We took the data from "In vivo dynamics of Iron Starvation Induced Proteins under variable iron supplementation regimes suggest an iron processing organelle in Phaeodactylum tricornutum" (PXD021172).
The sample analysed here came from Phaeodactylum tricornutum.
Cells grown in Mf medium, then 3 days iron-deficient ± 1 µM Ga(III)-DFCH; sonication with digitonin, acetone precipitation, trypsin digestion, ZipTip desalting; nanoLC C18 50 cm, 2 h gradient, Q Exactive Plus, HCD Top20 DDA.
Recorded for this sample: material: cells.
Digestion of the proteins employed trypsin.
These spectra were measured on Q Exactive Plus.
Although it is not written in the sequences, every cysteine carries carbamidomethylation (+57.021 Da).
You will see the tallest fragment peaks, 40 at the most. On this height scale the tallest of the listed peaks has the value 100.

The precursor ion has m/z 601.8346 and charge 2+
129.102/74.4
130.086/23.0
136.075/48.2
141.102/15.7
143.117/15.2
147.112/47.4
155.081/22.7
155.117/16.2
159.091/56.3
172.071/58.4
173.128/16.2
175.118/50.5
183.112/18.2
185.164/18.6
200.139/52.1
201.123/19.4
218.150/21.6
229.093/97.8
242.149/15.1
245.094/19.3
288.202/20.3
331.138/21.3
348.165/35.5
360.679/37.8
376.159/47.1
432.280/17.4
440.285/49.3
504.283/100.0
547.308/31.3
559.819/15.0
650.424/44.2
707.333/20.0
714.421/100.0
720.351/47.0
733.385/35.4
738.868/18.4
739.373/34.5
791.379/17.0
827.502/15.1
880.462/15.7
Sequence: NGGFIPLPM[Oxidation]IK (confidence 99%)
Chemical formula: C56H91N13O14S
Precursor mass error: +1.4 ppm
Intensity explained: 48%
Bond coverage: 6 of 10
Protein's organism: Phaeodactylum tricornutum
Precursor neutral mass: 1201.655 Da
Order taken from the database: N1-G2, P6-L7, P8-I10
Peak annotations:
y1-H2O	129.102
y1-NH3	130.086
y1	147.112
b2	172.071
b3	229.093
a4	348.165
b4	376.159
y4-CH4SO	440.285
y4	504.283
y6-CH4SO	650.424
y6	714.421
y7	827.502